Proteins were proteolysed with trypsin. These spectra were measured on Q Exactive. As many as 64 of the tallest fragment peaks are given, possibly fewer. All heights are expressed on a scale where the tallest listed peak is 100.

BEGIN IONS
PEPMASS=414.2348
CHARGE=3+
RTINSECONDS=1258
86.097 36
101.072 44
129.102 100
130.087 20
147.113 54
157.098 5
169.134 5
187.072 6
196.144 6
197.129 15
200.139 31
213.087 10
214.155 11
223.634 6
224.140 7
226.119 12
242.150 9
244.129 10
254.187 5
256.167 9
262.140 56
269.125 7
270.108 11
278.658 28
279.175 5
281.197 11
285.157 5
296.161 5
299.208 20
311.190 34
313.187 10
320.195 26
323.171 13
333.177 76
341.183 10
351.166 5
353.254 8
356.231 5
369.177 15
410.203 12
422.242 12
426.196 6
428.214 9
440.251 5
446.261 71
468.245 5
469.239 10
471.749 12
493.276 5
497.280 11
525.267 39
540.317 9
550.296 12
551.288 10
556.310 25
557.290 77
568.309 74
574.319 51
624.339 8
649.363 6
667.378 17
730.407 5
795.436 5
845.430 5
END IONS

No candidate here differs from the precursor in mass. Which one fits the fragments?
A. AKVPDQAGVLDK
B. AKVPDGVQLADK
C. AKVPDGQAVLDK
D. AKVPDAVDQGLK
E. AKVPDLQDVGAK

B.

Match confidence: almost certain, 99%
Interpreted peaks: 147.11: y1; 262.14: y2; 333.18: y3; 446.26: y4; 223.63: y4 2+; 574.32: y5; 730.41: y7; 845.43: y8; 471.75: y9 2+; 200.14: b2; 299.21: b3; 568.31: b6; 667.38: b7; 795.44: b8; 129.10: y1-H2O; 130.09: y1-NH3; 244.13: y2-H2O; 556.31: y5-H2O; 557.29: y5-NH3; 278.66: y5-H2O 2+; 281.20: b3-H2O; 493.28: b5-H2O; 550.30: b6-H2O; 551.29: b6-NH3; 649.36: b7-H2O; 540.32: a6; 157.10: internal GV; 169.13: internal VP-CO; 187.07: internal AD; 197.13: internal VP; 213.09: internal PD; 214.16: internal QL-CO; 242.15: internal QL; 270.11: internal PDG; 285.16: internal GVQ; 313.19: internal QLA; 369.18: internal VPDG; 428.21: internal QLAD; 440.25: internal KVPD; 86.10: Imm-L/I; 101.07: Imm-Q